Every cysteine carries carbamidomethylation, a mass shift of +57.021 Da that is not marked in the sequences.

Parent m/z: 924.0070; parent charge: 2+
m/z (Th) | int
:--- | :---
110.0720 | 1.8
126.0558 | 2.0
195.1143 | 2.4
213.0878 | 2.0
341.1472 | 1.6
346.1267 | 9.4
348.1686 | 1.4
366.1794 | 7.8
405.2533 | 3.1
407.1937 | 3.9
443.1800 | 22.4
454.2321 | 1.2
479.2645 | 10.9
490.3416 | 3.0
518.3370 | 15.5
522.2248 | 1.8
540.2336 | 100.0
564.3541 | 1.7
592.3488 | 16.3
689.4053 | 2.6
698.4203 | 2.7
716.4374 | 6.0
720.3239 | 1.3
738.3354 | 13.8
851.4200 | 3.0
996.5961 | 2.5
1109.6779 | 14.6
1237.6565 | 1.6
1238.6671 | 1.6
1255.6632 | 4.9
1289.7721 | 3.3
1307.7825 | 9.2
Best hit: DLHILPPPLIPTPPPDD, probability 0.99
Modifications: none
Theoretical neutral mass: 1845.9877 Da
Cleavages seen: 9 of 16
Neutral mass: 1845.999 Da
Order taken from the database: D1-H3, P7-L9, P11-T12, P15-D17
Ions assigned:
ion	m/z
y5	540.2336
y4	443.1800
b5	592.3488
internal-PPPLI	518.3370
b10	1109.6779
y7	738.3354
b4	479.2645
y3	346.1267
b12	1307.7825
b3	366.1794
y12	1255.6632
internal-PPPD	407.1937
b12-H2O	1289.7721
internal-LPPP	405.2533
y8	851.4200
b6	689.4053
b9	996.5961
internal-PP	195.1143
internal-PD	213.0878
y5-H2O	522.2248
H immonium	110.0720
a5	564.3541
y12-H2O isotope	1238.6671
y12-H2O	1237.6565
b3-H2O	348.1686
y7-H2O	720.3239

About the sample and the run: The sample derives from Homo sapiens. Fragmentation type: HCD.